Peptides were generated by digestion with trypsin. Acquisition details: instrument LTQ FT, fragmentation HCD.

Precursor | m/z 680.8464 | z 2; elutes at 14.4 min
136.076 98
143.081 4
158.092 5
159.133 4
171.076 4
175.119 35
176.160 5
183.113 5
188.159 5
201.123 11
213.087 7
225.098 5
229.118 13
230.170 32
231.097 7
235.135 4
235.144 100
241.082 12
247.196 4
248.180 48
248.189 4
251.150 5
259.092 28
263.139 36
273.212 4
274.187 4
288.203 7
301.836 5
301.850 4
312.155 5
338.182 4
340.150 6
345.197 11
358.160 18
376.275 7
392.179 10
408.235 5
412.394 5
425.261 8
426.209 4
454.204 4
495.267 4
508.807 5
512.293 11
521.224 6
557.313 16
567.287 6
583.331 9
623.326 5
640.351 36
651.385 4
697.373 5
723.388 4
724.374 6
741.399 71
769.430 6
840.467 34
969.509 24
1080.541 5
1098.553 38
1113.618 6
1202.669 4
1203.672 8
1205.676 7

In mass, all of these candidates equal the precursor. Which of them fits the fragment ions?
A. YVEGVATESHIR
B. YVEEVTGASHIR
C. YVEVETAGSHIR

The peptide is YVEEVTGASHIR (B). Tally of matched b and y ions: 8 for A, 13 for B and 10 for C.

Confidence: 0.99
Assignments: 136.076 = immonium Y; 158.092 = y1-NH3; 175.119 = y1; 183.113 = internal-VT-H2O; 201.123 = internal-VT; 225.098 = internal-SH; 229.118 = internal-VE; 231.097 = internal-EE-CO; 235.144 = a2; 241.082 = internal-EE-H2O; 251.150 = internal-HI; 259.092 = internal-EE; 263.139 = b2; 288.203 = y2; 338.182 = internal-SHI; 340.150 = internal-VEE-H2O; 358.160 = internal-VEE; 392.179 = b3; 408.235 = y3-NH3; 425.261 = y3; 495.267 = y4-NH3; 512.293 = y4; 521.224 = b4; 583.331 = y5; 623.326 = y6-NH3; 640.351 = y6; 723.388 = y7-H2O; 724.374 = y7-NH3; 741.399 = y7; 840.467 = y8; 969.509 = y9; 1080.541 = y10-H2O; 1098.553 = y10